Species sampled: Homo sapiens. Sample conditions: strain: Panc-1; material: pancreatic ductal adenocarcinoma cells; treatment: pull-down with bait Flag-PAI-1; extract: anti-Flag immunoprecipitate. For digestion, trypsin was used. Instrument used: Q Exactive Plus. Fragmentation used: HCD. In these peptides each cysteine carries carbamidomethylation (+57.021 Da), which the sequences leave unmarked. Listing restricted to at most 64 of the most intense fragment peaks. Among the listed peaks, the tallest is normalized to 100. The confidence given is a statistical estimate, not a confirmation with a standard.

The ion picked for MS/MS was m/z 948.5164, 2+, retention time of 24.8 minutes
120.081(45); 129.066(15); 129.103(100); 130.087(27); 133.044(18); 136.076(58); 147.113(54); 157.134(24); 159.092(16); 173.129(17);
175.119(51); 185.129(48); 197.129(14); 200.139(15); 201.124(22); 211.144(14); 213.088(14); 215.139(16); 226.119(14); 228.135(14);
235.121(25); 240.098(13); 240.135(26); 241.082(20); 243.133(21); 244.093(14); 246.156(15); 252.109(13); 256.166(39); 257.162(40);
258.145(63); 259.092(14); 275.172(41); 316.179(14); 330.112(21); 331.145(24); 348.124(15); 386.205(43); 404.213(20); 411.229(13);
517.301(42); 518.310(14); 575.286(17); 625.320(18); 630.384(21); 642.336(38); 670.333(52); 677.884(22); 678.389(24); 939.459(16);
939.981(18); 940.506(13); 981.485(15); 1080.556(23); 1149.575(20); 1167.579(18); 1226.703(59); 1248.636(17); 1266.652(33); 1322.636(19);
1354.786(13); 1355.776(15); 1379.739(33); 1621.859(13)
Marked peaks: 129.103 -> y1-H2O; 130.087 -> y1-NH3; 136.076 -> immonium Y; 147.113 -> y1; 157.134 -> a2; 185.129 -> b2; 213.088 -> internal PD; 215.139 -> internal LE-CO; 235.121 -> internal HP; 243.133 -> internal LE; 252.109 -> internal NH; 256.166 -> b3; 257.162 -> y2-H2O; 258.145 -> y2-NH3; 275.172 -> y2; 386.205 -> y3-H2O; 404.213 -> y3; 517.301 -> y4; 575.286 -> b11-H2O++; 625.320 -> b12-NH3++; 630.384 -> y5; 642.336 -> a6; 670.333 -> b6; 981.485 -> b9; 1080.556 -> b10; 1149.575 -> b11-H2O; 1167.579 -> b11; 1226.703 -> y11; 1248.636 -> b12-H2O; 1266.652 -> b12; 1379.739 -> b13; 1621.859 -> b15
ID: AIAYNHPDVVSVILEQK [0.99]
PTMs: none
Cleavages seen: 11 of 16
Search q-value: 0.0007
From protein: Rabankyrin-5 (ANKFY1, Q9P2R3)
Position in protein: 550-566
Species: Homo sapiens
Specificity: one end was not made by the enzyme